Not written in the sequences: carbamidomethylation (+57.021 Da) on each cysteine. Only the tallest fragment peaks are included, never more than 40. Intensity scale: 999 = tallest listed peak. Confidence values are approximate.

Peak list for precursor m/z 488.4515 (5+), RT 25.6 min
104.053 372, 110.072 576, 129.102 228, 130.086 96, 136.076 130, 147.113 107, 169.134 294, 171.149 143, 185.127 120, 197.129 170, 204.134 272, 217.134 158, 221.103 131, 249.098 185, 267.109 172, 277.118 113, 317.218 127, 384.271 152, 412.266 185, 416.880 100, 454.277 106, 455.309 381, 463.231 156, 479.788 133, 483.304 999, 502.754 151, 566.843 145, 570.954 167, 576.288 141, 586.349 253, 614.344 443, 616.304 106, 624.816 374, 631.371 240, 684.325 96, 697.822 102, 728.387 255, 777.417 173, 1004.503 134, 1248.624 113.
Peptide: VRGVAMNPVEHPFGGGNHQHIGK
Est. probability: 99%
Other possibilities: none in contention
Modifications: none; Explained intensity: 80%; Bond coverage: 11 of 22; From protein: Large ribosomal subunit protein uL2 (RPL8, P62917); Position in protein: 199-221; Taxon: Homo sapiens; Precursor neutral mass: 2437.221 Da
Assignments: imm(M) at 104.053; imm(H) at 110.072; y1-18 at 129.102; y1-17 at 130.086; y1 at 147.113; PV-28 internal at 169.134; PV internal at 197.129; y2 at 204.134; EH-18 internal at 249.098; EH internal at 267.109; y3 at 317.218; a4 at 384.271; b4 at 412.266; y12^3+ at 416.880; y4 at 454.277; a5 at 455.309; PVEH internal at 463.231; b5 at 483.304; y10^2+ at 502.754; y16^3+ at 570.954; y11^2+ at 576.288; a6 at 586.349; b6 at 614.344; y12-17^2+ at 616.304; y12^2+ at 624.816; b7 at 728.387; y10 at 1004.503; y12 at 1248.624

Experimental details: Material from Homo sapiens was analysed. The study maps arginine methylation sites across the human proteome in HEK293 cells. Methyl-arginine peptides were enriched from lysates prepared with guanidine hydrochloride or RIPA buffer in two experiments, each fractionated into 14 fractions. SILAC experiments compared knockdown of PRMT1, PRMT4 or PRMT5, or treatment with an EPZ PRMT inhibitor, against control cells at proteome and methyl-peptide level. Enzymatic digestion was performed using trypsin. Spectra were acquired by HCD fragmentation.